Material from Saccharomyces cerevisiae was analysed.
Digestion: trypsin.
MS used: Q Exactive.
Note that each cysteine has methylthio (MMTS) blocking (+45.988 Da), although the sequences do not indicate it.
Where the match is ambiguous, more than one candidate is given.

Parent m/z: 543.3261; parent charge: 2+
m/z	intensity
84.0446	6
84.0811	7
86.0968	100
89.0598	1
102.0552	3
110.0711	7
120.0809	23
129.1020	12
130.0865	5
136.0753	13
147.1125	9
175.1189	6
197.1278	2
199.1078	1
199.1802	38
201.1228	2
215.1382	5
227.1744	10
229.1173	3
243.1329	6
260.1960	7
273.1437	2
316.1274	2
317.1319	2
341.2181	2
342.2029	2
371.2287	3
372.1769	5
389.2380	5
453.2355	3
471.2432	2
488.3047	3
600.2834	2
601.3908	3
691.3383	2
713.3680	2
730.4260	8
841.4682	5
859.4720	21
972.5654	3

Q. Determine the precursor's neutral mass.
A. A neutral mass of 1084.638 Da follows from (m/z − 1.00728) × 2.

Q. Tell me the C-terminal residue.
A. K, lysine.

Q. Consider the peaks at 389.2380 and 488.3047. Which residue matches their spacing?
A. Subtraction gives 99.0667, which matches the residue mass of valine (V) (99.0684).

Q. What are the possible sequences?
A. LLEELVEIK
Confidence: 0.99
Other possibilities: none

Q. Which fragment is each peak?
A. [(84.04, "imm E-H2O"), (84.08, "imm K-NH3"), (86.10, "imm L/I"), (102.06, "imm E"), (129.10, "y1-H2O"), (130.09, "y1-NH3"), (147.11, "y1"), (199.18, "a2"), (201.12, "VE-CO internal"), (215.14, "LE-CO internal"), (227.17, "b2"), (229.12, "VE internal"), (243.13, "LE internal"), (260.20, "y2"), (342.20, "ELV internal"), (371.23, "y3-H2O"), (372.18, "LEE internal"), (389.24, "y3"), (471.24, "EELV internal"), (488.30, "y4"), (601.39, "y5"), (730.43, "y6"), (841.47, "y7-H2O"), (859.47, "y7"), (972.57, "y8")]

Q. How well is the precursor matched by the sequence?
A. Theory gives m/z 543.3263; the error is then -0.3 ppm.

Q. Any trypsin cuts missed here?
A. None present.

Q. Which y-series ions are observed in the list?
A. y1, y2, y3, y4, y5, y6, y7 and y8.

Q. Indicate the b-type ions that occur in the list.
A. b2.